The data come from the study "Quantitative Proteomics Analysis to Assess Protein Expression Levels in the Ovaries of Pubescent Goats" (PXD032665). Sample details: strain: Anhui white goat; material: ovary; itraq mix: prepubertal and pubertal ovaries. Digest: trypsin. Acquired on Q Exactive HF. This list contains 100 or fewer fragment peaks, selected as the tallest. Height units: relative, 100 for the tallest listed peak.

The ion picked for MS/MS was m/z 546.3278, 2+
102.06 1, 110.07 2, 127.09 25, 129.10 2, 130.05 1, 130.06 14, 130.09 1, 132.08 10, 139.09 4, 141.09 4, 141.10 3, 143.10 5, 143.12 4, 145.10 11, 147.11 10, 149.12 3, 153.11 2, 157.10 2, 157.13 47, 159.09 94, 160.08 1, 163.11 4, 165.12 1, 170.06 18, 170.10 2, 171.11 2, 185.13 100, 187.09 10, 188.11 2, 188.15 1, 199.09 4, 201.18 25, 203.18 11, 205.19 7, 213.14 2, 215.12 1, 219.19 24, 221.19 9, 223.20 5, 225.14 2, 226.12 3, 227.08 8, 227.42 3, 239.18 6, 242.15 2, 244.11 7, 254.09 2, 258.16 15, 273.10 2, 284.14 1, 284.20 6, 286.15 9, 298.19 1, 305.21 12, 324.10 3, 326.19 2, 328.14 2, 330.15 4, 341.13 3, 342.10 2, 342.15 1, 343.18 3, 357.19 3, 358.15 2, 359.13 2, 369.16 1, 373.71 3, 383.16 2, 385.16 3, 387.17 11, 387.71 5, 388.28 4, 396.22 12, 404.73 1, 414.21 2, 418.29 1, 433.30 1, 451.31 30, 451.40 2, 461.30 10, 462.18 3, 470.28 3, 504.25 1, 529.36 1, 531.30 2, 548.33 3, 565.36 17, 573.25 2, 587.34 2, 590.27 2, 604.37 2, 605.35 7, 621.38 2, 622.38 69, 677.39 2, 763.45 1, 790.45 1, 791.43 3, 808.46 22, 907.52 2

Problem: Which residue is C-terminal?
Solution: The residue is lysine (K).

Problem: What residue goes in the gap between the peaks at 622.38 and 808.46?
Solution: Delta = 186.08; match: tryptophan (W) (residue mass 186.08).

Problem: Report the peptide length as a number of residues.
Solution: Peptide length = 7 residues.

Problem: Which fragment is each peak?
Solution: 185.13 [b2], 159.09 [imm W], 622.38 [y3], 157.13 [a2], 451.31 [y1], 808.46 [y4], 565.36 [y2], 258.16 [internal-VW-CO], 396.22 [y4-NH3 2+], 305.21 [tag ion], 286.15 [internal-VW], 244.11 [internal-WG], 605.35 [y3-NH3], 284.20 [b3], 143.12 [internal-AV-CO], 470.28 [b4], 791.43 [y4-NH3], 548.33 [y2-NH3], 357.19 [internal-AVW], 171.11 [internal-AV], 358.15 [internal-WGN], 414.21 [internal-AVWG], 604.37 [y3-H2O], 907.52 [y5], 404.73 [y4 2+]

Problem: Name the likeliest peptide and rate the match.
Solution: {"LAVWGNK[iTRAQ8plex]": "highly likely"}

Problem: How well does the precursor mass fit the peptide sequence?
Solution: The calculated value is m/z 546.3294, and the resulting error is -2.9 ppm.